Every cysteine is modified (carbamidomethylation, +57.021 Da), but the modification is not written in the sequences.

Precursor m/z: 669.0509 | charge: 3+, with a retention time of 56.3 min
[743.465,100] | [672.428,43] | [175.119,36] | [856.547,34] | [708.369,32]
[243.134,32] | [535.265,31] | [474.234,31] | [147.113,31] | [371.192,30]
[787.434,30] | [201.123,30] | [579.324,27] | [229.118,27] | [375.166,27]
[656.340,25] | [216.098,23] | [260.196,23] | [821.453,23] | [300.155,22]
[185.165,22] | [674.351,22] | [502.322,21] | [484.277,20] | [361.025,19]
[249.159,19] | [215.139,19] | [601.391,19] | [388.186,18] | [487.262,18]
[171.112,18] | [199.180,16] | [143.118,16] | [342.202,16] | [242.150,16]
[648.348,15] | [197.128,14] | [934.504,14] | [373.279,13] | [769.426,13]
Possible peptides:
  LPYNVSLFSQIAAVEILK: 0.99
PTMs: none | Precursor mass error: +0.7 ppm | Bond coverage: 11 of 17 | From protein: Histidinol-phosphate aminotransferase (hisC, F4LW73) | Residues: 261-278 | Residues the ladder does not order: L1-S6, S9-Q10
Peak assignments: 147.113 -> y1 | 260.196 -> y2 | 373.279 -> y3 | 502.322 -> y4 | 601.391 -> y5 | 672.428 -> y6 | 743.465 -> y7 | 856.547 -> y8 | 674.351 -> b6 | 787.434 -> b7 | 934.504 -> b8 | 656.340 -> b6-18 | 769.426 -> b7-18 | 242.150 -> AAV internal | 300.155 -> AVE internal | 342.202 -> VEI internal | 371.192 -> AAVE internal | 375.166 -> PYN internal | 474.234 -> PYNV internal

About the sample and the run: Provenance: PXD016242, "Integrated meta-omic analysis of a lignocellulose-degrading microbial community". Sample details: organism: SEM1b microbial consortium (Ruminiclostridium thermocellum, Coprothermobacter proteolyticus, Methanothermobacter thermautotrophicus and others); material: cells from culture; medium: spruce cellulose medium; time: 18 h. The proteins had been digested by trypsin. The peptide ions were fragmented by HCD; the mass spectrometer was Q Exactive.